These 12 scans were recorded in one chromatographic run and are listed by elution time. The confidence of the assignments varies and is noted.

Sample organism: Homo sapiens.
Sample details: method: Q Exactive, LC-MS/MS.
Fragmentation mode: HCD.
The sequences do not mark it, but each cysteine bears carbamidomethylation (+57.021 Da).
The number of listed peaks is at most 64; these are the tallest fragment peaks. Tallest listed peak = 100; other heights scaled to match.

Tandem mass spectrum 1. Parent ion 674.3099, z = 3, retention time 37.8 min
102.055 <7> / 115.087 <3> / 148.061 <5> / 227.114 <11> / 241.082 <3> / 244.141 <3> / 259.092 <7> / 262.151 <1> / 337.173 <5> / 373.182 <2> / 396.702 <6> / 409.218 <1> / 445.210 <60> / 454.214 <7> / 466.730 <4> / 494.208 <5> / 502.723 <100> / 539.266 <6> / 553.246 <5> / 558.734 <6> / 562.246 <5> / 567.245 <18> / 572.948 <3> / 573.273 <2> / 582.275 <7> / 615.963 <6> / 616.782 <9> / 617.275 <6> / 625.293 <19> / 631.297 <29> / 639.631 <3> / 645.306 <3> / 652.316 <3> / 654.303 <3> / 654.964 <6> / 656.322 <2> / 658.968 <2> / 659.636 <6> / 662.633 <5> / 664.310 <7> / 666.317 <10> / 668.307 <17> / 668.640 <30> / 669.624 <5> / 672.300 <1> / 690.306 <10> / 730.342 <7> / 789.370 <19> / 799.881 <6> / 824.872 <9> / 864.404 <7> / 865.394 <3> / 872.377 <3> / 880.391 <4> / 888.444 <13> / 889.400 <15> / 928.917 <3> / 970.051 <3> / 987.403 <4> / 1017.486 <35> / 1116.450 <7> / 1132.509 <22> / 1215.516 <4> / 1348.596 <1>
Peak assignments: b9^2 = 502.723 | b8^2 = 445.210 | y8 = 1017.486 | precursor-NH3^3 = 668.640 | y9 = 1132.509 | y6 = 789.370 | b10^2 = 567.245 | precursor-H2O^3 = 668.307 | y7 = 888.444 | b2-NH3 = 227.114 | b12^2 = 666.317 | y5 = 690.306 | y14^2 = 824.872 | b11^2 = 616.782 | b13^2 = 730.342 | b10-NH3 = 1116.450 | Imm-E = 102.055 | b15-NH3^2 = 864.404 | y2-H2O = 259.092 | b14-NH3^2 = 799.881 | b10-NH3^2 = 558.734 | y1 = 148.061 | b6^2 = 337.173 | y4 = 562.246 | b9-NH3^2 = 494.208 | y15-H2O^2 = 880.391 | b9-NH3 = 987.403 | b11-NH3 = 1215.516 | b2 = 244.141 | b16-NH3^2 = 928.917 | b8-NH3 = 872.377 | b3 = 373.182 | y11 = 1348.596 | y5-H2O = 672.300
First choice: SREGSRTDDEVVQREEE
How sure: confident
Could also be: nothing close
Modified residues: none; Formula: C78H129N27O36; Theoretical neutral mass: 2019.9094 Da; Error: -0.7 ppm; Explained intensity: 72%; Precursor neutral mass: 2019.908 Da

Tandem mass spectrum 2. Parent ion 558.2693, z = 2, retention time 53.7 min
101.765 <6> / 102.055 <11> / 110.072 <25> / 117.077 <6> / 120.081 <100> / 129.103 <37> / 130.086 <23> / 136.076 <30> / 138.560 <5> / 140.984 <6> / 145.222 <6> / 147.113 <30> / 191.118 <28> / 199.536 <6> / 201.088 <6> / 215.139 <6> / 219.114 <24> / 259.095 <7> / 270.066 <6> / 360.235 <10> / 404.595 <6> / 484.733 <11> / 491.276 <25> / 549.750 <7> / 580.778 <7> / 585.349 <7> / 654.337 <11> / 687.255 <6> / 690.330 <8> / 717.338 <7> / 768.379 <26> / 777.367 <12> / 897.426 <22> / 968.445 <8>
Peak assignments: Imm-F = 120.081 | y1-H2O = 129.103 | Imm-Y = 136.076 | y1 = 147.113 | a2 = 191.118 | y6 = 768.379 | y4 = 491.276 | b2 = 219.114 | y1-NH3 = 130.086 | y7 = 897.426 | y5 = 654.337 | Imm-E = 102.055 | y8^2 = 484.733 | y3 = 360.235 | y8 = 968.445 | precursor-NH3^2 = 549.750 | AE internal = 201.088
First choice: FAENYMGRK
How sure: confident
Could also be: nothing close
Modified residues: none; Formula: C49H74N14O14S; Theoretical neutral mass: 1114.5230 Da; Error: +1.0 ppm; Explained intensity: 76%; Precursor neutral mass: 1114.524 Da

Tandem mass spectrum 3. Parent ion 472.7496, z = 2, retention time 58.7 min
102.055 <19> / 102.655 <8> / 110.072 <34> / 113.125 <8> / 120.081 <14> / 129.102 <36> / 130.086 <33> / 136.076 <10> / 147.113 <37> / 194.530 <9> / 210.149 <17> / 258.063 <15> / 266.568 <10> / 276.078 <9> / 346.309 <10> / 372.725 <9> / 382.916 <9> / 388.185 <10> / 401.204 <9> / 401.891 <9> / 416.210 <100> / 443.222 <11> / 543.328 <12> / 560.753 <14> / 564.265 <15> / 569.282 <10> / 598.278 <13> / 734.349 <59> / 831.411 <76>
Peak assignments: y7^2 = 416.210 | y7 = 831.411 | y6 = 734.349 | y1 = 147.113 | y1-H2O = 129.102 | Imm-H = 110.072 | y1-NH3 = 130.086 | y4-NH3 = 443.222
First choice: LPHHSPQ(deam)K
How sure: probable
Could also be: nothing close
Modified residues: deamidation on Q7; Formula: C42H65N13O12; Theoretical neutral mass: 943.4876 Da; Error: -3.1 ppm; Explained intensity: 62%; Precursor neutral mass: 943.485 Da

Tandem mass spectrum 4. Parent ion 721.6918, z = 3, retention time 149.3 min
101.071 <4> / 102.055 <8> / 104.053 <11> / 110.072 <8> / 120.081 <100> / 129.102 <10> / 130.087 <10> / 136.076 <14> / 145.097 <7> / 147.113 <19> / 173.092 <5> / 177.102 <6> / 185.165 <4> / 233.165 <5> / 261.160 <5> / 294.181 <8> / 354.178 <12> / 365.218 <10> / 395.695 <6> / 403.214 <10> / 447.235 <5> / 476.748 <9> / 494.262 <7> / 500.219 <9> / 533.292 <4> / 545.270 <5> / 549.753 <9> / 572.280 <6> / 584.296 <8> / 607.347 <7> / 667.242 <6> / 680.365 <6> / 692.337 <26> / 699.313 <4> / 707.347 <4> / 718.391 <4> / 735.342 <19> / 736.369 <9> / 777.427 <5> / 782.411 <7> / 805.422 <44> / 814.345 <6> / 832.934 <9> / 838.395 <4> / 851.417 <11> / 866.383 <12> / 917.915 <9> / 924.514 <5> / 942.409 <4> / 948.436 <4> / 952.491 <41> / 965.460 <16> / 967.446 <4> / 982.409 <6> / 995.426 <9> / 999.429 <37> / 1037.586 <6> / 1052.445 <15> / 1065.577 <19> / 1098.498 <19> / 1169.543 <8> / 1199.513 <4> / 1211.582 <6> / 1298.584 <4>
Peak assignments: Imm-F = 120.081 | b7 = 805.422 | b8 = 952.491 | y8 = 999.429 | b6 = 692.337 | b9 = 1065.577 | y1 = 147.113 | y9 = 1098.498 | y14-H2O^2 = 851.417 | b7^2 = 403.214 | y1-H2O = 129.102 | y1-NH3 = 130.087 | y8^2 = 500.219 | y12^2 = 736.369 | b8^2 = 476.748 | y9^2 = 549.753 | y4 = 584.296 | Imm-H = 110.072 | Imm-E = 102.055 | y8-NH3 = 982.409 | y10 = 1211.582 | y6 = 814.345 | FL internal = 261.160 | FL-CO internal = 233.165 | a7 = 777.427 | y3 = 447.235 | b5 = 545.270 | b9^2 = 533.292 | Imm-Q = 101.071 | y7 = 942.409
First choice: RAESTFLFLVGQDDHNWK
How sure: confident
Could also be: nothing close
Modified residues: none; Formula: C98H143N27O29; Theoretical neutral mass: 2162.0545 Da; Error: -0.4 ppm; Explained intensity: 64%; Precursor neutral mass: 2162.054 Da

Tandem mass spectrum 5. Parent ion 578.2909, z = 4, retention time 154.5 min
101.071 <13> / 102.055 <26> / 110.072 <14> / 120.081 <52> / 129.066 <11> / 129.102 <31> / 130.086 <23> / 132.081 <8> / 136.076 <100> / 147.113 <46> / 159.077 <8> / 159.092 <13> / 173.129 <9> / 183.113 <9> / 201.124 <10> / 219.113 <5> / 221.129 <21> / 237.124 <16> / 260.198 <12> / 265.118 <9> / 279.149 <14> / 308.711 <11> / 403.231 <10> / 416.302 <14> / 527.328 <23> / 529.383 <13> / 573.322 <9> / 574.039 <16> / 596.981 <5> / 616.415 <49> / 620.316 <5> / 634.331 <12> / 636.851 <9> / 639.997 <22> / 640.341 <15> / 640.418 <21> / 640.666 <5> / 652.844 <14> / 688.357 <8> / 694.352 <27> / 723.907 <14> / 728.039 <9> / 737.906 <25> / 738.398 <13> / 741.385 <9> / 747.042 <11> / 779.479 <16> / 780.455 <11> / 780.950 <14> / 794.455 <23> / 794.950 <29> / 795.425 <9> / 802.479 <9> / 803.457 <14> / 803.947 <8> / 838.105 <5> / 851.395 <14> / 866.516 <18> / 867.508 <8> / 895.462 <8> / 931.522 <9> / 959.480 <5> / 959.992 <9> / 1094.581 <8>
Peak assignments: Imm-Y = 136.076 | Imm-F = 120.081 | y5 = 616.415 | y1 = 147.113 | y1-H2O = 129.102 | y16^3 = 694.352 | Imm-E = 102.055 | y1-NH3 = 130.086 | y15^3 = 639.997 | y7 = 866.516 | TY-CO internal = 237.124 | y6 = 779.479 | precursor-NH3^4 = 574.039 | y3 = 416.302 | a2 = 101.071 | y4 = 529.383 | b2 = 129.066 | y18^3 = 747.042 | y5^2 = 308.711 | SL internal = 201.124 | SL-H2O internal = 183.113 | TY internal = 265.118 | y17^3 = 728.039 | SL-CO internal = 173.129 | GT internal = 159.077 | y10^2 = 620.316 | y15^2 = 959.480 | y14^3 = 596.981
First choice: AGTYEVRFFDEESYSLLRK
How sure: confident
Could also be: nothing close
Modified residues: none; Formula: C105H156N26O33; Theoretical neutral mass: 2309.1328 Da; Error: +0.7 ppm; Explained intensity: 56%; Precursor neutral mass: 2309.134 Da

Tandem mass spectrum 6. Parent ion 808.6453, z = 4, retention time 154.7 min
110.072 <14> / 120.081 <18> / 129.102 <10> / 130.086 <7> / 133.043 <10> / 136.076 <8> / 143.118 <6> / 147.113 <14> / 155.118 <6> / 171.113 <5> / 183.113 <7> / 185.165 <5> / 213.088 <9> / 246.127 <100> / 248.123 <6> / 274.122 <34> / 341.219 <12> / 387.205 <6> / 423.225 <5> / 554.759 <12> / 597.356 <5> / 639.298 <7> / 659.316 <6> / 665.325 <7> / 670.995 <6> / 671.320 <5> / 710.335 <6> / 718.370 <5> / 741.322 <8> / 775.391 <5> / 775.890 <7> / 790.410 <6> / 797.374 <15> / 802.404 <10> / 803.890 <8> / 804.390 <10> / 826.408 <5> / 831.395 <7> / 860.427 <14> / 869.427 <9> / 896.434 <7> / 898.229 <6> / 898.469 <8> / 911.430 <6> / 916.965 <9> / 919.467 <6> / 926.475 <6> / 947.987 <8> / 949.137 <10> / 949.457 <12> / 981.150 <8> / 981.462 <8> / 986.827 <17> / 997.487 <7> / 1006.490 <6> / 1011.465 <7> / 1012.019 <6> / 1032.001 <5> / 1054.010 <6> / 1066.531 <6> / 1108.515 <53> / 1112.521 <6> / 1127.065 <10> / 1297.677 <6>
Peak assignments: a2 = 246.127 | y10 = 1108.515 | b2 = 274.122 | Imm-F = 120.081 | y27^3 = 986.827 | y7 = 797.374 | Imm-H = 110.072 | y1 = 147.113 | y10^2 = 554.759 | IIN internal = 341.219 | precursor-NH3^4 = 804.390 | y26^3 = 949.137 | y1-H2O = 129.102 | a1 = 133.043 | PD internal = 213.088 | y1-NH3 = 130.086 | y8 = 896.434 | y15^2 = 831.395 | b18-NH3^2 = 997.487 | y9 = 1011.465 | y5 = 639.298 | b3 = 387.205 | b18^3 = 670.995 | b19-NH3^2 = 1054.010 | y6 = 710.335 | b12-NH3^2 = 671.320 | y3 = 423.225
First choice: CIINNSN(deam)GNRTIVLHDTSLPDVSATDFEK
How sure: possible
Could also be: CIINN(deam)SNGNRTIVLHDTSLPDVSATDFEK [unlikely]; CIIN(deam)NSNGNRTIVLHDTSLPDVSATDFEK [unlikely]; CIINNSNGN(deam)RTIVLHDTSLPDVSATDFEK [unlikely]
The site of the modification is ambiguous.
Precursor neutral mass: 3230.552 Da

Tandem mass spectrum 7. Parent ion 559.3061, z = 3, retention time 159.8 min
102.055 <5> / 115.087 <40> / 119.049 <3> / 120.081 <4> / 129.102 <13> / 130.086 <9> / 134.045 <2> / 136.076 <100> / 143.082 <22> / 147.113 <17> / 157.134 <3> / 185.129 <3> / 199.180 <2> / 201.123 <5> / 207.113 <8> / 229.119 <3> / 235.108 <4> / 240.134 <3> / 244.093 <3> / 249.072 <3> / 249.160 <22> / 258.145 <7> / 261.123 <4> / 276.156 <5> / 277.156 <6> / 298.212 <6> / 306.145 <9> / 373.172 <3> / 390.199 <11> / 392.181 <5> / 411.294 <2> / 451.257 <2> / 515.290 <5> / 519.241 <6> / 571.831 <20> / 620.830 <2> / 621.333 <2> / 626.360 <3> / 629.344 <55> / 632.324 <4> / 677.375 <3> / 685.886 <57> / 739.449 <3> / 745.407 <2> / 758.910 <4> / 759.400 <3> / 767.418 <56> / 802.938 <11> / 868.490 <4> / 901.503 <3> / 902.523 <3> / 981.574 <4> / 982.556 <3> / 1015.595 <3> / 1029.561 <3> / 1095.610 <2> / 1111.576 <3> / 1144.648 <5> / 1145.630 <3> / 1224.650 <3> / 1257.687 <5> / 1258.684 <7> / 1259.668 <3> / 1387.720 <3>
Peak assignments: Imm-Y = 136.076 | y11^2 = 685.886 | y12^2 = 767.418 | y10^2 = 629.344 | a2 = 115.087 | b2 = 143.082 | YL-CO internal = 249.160 | y9^2 = 571.831 | y1 = 147.113 | y1-H2O = 129.102 | y13^2 = 802.938 | y3 = 390.199 | y1-NH3 = 130.086 | b3 = 306.145 | AY-CO internal = 207.113 | y2-H2O = 258.145 | y10 isotope = 1258.684 | y4 = 519.241 | YL internal = 277.156 | YLD internal = 392.181 | y2 = 276.156 | y8^2 = 515.290 | LD-CO internal = 201.123 | Imm-E = 102.055 | y10 = 1257.687 | y5 = 632.324 | AY internal = 235.108 | y12-NH3^2 = 758.910 | y3-NH3 = 373.172 | LD internal = 229.119 | y11-NH3^2 = 677.375 | y7 = 901.503 | EN internal = 244.093 | y8 = 1029.561 | y10-NH3^2 isotope = 621.333 | y7^2 = 451.257 | y6 = 745.407 | y10-NH3^2 = 620.830
First choice: AAYLDLQRILENEK
How sure: confident
Could also be: nothing close
Modified residues: none; Formula: C74H122N20O24; Theoretical neutral mass: 1674.8941 Da; Error: +1.4 ppm; Explained intensity: 87%; Precursor neutral mass: 1674.896 Da

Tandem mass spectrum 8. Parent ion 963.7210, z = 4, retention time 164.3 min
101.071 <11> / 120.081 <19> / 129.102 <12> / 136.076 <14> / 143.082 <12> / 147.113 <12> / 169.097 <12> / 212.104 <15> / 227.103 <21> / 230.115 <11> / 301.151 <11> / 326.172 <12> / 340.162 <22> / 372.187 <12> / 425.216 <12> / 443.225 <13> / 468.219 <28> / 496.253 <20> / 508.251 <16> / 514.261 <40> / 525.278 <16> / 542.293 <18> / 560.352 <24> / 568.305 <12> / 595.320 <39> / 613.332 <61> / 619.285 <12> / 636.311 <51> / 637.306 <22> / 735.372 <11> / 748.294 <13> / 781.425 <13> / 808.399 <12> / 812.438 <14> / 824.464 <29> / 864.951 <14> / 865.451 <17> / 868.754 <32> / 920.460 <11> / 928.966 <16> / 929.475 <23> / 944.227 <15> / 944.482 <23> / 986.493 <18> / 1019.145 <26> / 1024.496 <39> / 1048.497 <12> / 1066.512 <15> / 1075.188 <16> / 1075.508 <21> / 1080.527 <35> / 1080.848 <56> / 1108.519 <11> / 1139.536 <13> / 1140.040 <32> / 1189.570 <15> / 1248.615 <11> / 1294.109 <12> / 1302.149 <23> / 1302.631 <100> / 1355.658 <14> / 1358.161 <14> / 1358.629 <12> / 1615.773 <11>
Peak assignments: y21^2 = 1302.631 | b7 = 613.332 | PAPNQQ internal = 636.311 | b6 = 514.261 | y25^3 = 1024.496 | b7-H2O = 595.320 | y27^3 = 1080.527 | y18^2 = 1140.040 | y21^3 = 868.754 | PNQQ internal = 468.219 | y5 = 560.352 | y15^2 isotope = 929.475 | PNQ internal = 340.162 | PE internal = 227.103 | b6-H2O = 496.253 | Imm-F = 120.081 | y16^2 = 986.493 | y14^2 isotope = 865.451 | y15^2 = 928.966 | PAPNQ internal = 508.251 | PN internal = 212.104 | y17^2 = 1066.512 | y19^2 = 1189.570 | y7 = 812.438 | y22-NH3^2 = 1358.161 | y11 = 1355.658 | y14^2 = 864.951 | b5 = 443.225 | b9 = 781.425 | PEVFCN(deam) internal = 748.294 | PEV internal = 326.172 | y13^2 = 808.399 | y21-NH3^2 = 1294.109 | b5-H2O = 425.216 | y1 = 147.113 | PA internal = 169.097 | y1-H2O = 129.102 | AATQ internal = 372.187 | b2 = 143.082 | TQ internal = 230.115 | b13 = 1248.615 | y15-NH3^2 = 920.460 | ATQ internal = 301.151 | Imm-Q = 101.071 | y13 = 1615.773
First choice: AAATQAVPAPNQQPEVFCN(deam)QIFINNEWHDAVSRK
How sure: possible
Could also be: AAATQAVPAPNQQPEVFCNQ(deam)IFINNEWHDAVSRK [possible]
The site of the modification is ambiguous.
Precursor neutral mass: 3850.855 Da

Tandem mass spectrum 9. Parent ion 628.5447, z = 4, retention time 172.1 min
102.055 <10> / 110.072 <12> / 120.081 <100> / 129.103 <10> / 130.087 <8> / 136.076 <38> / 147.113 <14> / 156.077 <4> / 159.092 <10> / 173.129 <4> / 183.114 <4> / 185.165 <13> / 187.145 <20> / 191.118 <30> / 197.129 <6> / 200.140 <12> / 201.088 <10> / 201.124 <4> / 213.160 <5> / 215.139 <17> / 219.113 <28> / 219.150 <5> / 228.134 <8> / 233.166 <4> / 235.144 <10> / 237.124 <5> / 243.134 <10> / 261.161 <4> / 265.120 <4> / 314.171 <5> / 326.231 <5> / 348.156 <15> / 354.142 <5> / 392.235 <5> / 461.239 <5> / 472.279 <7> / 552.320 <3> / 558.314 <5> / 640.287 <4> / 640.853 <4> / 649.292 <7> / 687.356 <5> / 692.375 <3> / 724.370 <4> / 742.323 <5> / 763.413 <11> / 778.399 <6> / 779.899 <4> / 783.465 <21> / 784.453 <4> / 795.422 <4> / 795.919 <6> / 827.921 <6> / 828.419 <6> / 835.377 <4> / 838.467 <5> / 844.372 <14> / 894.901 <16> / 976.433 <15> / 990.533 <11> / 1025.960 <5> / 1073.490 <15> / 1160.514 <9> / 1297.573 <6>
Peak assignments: Imm-F = 120.081 | Imm-Y = 136.076 | a2 = 191.118 | b2 = 219.113 | EL-CO internal = 215.139 | y14^2 = 894.901 | y8 = 1073.490 | b3 = 348.156 | y7 = 976.433 | y13^2 = 844.372 | LV-CO internal = 185.165 | Imm-H = 110.072 | EL internal = 243.134 | Imm-W = 159.092 | Imm-E = 102.055 | AE internal = 201.088 | y9 = 1160.514 | y10^2 = 649.292 | y10 = 1297.573 | AEL internal = 314.171 | b4 = 461.239 | y4 = 558.314 | LV internal = 213.160 | YT-CO internal = 237.124 | y11^2 = 742.323 | y16^2 = 1025.960 | y5 = 687.356 | y1 = 156.077 | y10-H2O^2 = 640.287 | YT internal = 265.120 | y13-H2O^2 = 835.377
First choice: FAELVYTGFWHSPECEFVRH
How sure: confident
Could also be: nothing close
Modified residues: only the fixed ones; Formula: C118H159N29O31S; Theoretical neutral mass: 2510.1478 Da; Error: +0.8 ppm; Explained intensity: 65%; Precursor neutral mass: 2510.150 Da

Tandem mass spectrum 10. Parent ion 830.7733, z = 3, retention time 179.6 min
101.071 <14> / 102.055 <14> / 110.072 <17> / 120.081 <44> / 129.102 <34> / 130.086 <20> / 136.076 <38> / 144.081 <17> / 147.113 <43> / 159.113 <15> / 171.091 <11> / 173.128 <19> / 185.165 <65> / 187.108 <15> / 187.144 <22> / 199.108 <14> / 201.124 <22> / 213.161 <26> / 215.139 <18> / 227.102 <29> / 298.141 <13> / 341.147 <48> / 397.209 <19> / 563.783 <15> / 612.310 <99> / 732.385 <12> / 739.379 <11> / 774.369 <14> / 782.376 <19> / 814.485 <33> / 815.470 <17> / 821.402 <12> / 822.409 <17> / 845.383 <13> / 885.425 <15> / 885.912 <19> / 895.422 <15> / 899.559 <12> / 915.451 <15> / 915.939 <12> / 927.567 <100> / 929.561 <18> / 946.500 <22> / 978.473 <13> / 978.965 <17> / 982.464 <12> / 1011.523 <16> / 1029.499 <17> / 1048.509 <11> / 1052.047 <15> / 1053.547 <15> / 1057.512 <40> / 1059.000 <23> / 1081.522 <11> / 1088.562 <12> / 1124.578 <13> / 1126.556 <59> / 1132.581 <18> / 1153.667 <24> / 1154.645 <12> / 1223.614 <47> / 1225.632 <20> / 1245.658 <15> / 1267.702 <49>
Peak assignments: b9 = 927.567 | y10^2 = 612.310 | y9 = 1126.556 | b12 = 1267.702 | PEN internal = 341.147 | y10 = 1223.614 | y1 = 147.113 | Imm-Y = 136.076 | y1-H2O = 129.102 | b8 = 814.485 | PE internal = 227.102 | b11 = 1153.667 | a2 = 187.144 | y1-NH3 = 130.086 | PAID internal = 397.209 | y13^2 = 782.376 | b2 = 215.139 | y8 = 1029.499 | y9^2 = 563.783 | precursor^2 = 1245.658 | Imm-E = 102.055 | PE-CO internal = 199.108 | y6 = 845.383
First choice: TLTSRLAALPENPPAIDWAYYK
How sure: probable
Could also be: nothing close
Modified residues: none; Formula: C116H176N28O33; Theoretical neutral mass: 2489.2955 Da; Error: +1.0 ppm; Explained intensity: 52%; Precursor neutral mass: 2489.298 Da

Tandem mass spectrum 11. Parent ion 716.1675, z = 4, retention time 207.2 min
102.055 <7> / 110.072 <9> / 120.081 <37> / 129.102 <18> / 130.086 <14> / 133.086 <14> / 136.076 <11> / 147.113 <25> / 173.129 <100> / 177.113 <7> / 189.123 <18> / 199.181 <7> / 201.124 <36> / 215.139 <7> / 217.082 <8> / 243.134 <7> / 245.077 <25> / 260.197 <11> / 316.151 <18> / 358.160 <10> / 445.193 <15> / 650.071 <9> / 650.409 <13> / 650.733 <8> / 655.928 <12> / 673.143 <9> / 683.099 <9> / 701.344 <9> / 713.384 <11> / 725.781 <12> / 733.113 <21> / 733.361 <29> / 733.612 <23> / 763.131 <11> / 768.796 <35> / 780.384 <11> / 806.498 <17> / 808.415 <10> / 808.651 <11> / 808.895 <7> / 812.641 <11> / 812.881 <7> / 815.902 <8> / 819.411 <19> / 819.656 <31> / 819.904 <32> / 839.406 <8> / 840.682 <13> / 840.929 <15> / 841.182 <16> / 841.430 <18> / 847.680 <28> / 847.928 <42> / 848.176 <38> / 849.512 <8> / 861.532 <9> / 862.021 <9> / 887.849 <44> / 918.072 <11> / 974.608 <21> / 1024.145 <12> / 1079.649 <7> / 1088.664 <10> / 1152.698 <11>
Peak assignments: a2 = 173.129 | y24^3 = 887.849 | b2 = 201.124 | y21^3 = 768.796 | y1 = 147.113 | y18^2 = 974.608 | y1-H2O = 129.102 | b3 = 316.151 | y22^3 = 806.498 | b4 = 445.193 | y1-NH3 = 130.086 | y18^3 isotope = 650.409 | y19^2 = 1024.145 | y20^3 = 725.781 | y2 = 260.197 | y17^2 = 918.072 | y21^2 = 1152.698 | LDE internal = 358.160 | y16^2 = 861.532 | y19^3 = 683.099 | y18^3 = 650.071 | y23^3 = 849.512 | Imm-E = 102.055 | y20-NH3^2 = 1079.649
First choice: SLDEIEQVILVGGATRVPRVQEVLLK
How sure: probable
Could also be: nothing close
Modified residues: none; Formula: C127H221N35O39; Theoretical neutral mass: 2860.6386 Da; Error: +0.8 ppm; Explained intensity: 43%; Precursor neutral mass: 2860.641 Da

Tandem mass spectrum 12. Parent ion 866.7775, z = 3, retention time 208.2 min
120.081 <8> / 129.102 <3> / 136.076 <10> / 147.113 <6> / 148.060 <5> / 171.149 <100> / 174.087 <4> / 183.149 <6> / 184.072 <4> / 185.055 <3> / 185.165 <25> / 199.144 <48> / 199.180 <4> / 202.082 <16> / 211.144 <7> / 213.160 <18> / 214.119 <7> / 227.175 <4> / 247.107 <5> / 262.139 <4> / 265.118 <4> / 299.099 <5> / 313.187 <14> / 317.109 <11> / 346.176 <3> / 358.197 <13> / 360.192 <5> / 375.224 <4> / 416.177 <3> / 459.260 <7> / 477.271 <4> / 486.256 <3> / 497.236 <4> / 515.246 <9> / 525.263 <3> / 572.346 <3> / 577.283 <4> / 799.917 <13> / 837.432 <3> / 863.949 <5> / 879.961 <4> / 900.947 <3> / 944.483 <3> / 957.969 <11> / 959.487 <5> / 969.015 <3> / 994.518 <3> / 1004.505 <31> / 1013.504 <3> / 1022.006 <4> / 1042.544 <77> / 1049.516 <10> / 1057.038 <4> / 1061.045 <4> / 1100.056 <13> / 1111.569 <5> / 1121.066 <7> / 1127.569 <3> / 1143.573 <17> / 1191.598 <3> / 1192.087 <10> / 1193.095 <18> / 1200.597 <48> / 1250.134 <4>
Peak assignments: a2 = 171.149 | y18^2 = 1042.544 | y21^2 = 1200.597 | b2 = 199.144 | y20^2 = 1143.573 | NS internal = 202.082 | b3 = 313.187 | y3 = 358.197 | y19^2 = 1100.056 | NSD internal = 317.109 | y21-NH3^2 = 1192.087 | b5 = 515.246 | Imm-F = 120.081 | VN internal = 214.119 | b20^2 = 1121.066 | PL internal = 211.144 | PL-CO internal = 183.149 | NSD-H2O internal = 299.099 | y1 = 148.060 | b19^2 = 1057.038 | y15^2 = 879.961 | b5-H2O = 497.236 | NS-H2O internal = 184.072 | y22^2 = 1250.134 | NS-CO internal = 174.087 | VNSD internal = 416.177 | y16^2 = 944.483 | y4 = 486.256 | y21-H2O^2 = 1191.598
First choice: VVNSDPVEEAIRFAQRVSDQPLE
How sure: probable
Could also be: nothing close
Modified residues: none; Formula: C112H180N32O39; Theoretical neutral mass: 2597.3085 Da; Error: +0.8 ppm; Explained intensity: 65%; Precursor neutral mass: 2597.311 Da